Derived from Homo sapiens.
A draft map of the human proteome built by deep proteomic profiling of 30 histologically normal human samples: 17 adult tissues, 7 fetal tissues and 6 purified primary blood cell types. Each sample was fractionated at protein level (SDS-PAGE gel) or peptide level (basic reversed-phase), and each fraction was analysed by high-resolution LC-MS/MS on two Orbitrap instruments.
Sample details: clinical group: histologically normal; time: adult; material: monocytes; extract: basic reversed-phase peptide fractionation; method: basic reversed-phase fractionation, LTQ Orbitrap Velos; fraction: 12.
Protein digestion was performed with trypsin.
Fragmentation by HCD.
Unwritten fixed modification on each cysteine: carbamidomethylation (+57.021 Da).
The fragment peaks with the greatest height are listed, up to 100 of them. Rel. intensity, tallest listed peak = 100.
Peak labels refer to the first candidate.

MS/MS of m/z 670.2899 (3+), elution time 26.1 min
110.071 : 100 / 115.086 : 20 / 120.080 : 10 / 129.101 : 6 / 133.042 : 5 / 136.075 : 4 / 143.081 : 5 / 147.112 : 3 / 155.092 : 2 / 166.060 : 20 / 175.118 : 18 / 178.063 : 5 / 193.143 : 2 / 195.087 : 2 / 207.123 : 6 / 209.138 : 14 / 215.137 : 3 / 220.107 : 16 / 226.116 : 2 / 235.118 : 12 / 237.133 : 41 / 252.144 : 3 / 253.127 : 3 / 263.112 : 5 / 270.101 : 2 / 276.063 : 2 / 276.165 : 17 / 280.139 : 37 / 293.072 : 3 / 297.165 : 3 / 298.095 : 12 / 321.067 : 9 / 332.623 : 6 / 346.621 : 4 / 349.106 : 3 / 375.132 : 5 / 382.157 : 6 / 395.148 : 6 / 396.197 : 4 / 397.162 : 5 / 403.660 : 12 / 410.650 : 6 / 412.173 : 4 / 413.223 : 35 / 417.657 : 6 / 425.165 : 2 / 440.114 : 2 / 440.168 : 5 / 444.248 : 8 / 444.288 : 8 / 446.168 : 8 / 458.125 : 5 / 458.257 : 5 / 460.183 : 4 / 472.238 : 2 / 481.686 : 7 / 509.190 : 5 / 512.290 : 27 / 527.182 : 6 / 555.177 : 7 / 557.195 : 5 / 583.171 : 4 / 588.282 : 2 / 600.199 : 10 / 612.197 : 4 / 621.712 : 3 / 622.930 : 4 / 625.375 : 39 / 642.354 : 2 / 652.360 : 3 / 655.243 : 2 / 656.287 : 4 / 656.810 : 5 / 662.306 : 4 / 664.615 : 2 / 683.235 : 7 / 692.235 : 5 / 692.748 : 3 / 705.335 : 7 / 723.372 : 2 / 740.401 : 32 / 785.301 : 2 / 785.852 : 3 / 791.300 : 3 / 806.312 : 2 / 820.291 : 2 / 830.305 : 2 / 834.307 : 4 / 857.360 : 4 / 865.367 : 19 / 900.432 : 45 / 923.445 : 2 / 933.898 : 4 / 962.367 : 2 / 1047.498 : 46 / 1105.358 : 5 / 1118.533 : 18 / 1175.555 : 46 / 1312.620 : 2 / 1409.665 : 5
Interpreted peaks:
- y(1), 175.118
- y(2), 276.165
- y(3), 413.223
- y(4), 512.290
- y(5), 625.375
- y(6), 740.401
- y(7), 900.432
- y(8), 1047.498
- y(9), 1118.533
- y(10), 1175.555
- y(10)++, 588.282
- y(11), 1312.620
- y(11)++, 656.810
- y(12), 1409.665
- y(12)++, 705.335
- y(14)++, 865.367
- y(15)++, 933.898
- y(15)+++, 622.930
- b(1), 143.081
- b(2), 280.139
- b(3), 440.168
- b(4), 600.199
- b(6), 834.307
- b(6)++, 417.657
- b(7)++, 446.168
- b(8), 962.367
- b(8)++, 481.686
- b(11)++, 692.748
- y(3)-NH3, 396.197
- y(6)-NH3, 723.372
- a(1), 115.086
- a(2), 252.144
- a(3), 412.173
- a(6), 806.312
- precursor-NH3+++, 664.615
- int HG, 195.087
- int PH-CO, 207.123
- int VH-CO, 209.138
- int PH, 235.118
- int VH, 237.133
- int HC-CO, 270.101
- int CD, 276.063
- int CC-CO, 293.072
- int HC, 298.095
- int CC, 321.067
- int CPH, 395.148
- int HCC, 458.125
- int HCCP, 555.177
- imm H, 110.071
- imm F, 120.080
- imm C(cam), 133.042
Potential peptides:
1. (+43.01)-VHCCPHGAFCDLVHTR, strong
Chemical formula: C83H125N29O24S3 | Monoisotopic mass: 2007.8614 Da | Precursor mass error: -6.7 ppm | Intensity explained: 76% | From protein: Progranulin (GRN, P28799) | Residues the ladder does not order: none